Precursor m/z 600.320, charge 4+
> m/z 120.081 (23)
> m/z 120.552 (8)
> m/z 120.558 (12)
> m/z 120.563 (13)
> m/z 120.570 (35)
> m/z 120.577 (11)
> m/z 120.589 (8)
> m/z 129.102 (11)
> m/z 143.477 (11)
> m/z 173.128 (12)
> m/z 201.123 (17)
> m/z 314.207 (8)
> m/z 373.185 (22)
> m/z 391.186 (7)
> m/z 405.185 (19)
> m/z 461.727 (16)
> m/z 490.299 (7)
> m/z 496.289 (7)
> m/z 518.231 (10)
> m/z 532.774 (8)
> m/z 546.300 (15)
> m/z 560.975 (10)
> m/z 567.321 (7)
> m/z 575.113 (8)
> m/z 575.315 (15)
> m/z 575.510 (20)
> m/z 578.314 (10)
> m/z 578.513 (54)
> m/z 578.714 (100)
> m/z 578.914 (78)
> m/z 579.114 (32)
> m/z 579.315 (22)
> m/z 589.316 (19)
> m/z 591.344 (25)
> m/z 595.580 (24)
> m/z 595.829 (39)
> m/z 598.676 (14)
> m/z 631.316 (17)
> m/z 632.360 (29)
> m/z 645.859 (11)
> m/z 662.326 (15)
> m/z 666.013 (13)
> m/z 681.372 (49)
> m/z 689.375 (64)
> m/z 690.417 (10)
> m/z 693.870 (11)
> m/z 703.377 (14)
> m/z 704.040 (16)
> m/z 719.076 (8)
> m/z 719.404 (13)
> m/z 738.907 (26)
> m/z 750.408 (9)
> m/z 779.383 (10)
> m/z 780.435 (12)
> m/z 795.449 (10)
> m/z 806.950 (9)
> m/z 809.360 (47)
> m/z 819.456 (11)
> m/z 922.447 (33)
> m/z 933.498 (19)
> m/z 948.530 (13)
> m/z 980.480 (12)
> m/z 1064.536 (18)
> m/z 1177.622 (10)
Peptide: GVRDYAM(+15.99)IVSLLMNEVTSAK(+57.02)K
Probability: 0.70
Measured neutral mass: 2397.251 Da
Assigned peaks:
mz,ion
129.102,a2
314.207,internal SLL
405.185,b7++
461.727,b8++
490.299,y4
532.774,y9++
589.316,y10++
591.344,y5
645.859,y11++
662.326,b6
689.375,y12++
690.417,y6
738.907,y13++
795.449,y14++
809.360,b7
819.456,y7
922.447,b8
933.498,y8
1064.536,y9
1177.622,y10

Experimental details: The sample is from Caenorhabditis elegans. Sample details: treatment: BS3 cross-linking; dose: 0.5 mM BS3; extract: in-gel trypsin digest of cross-linked bands. Proteolytic enzyme: trypsin. MS used: Orbitrap Ascend.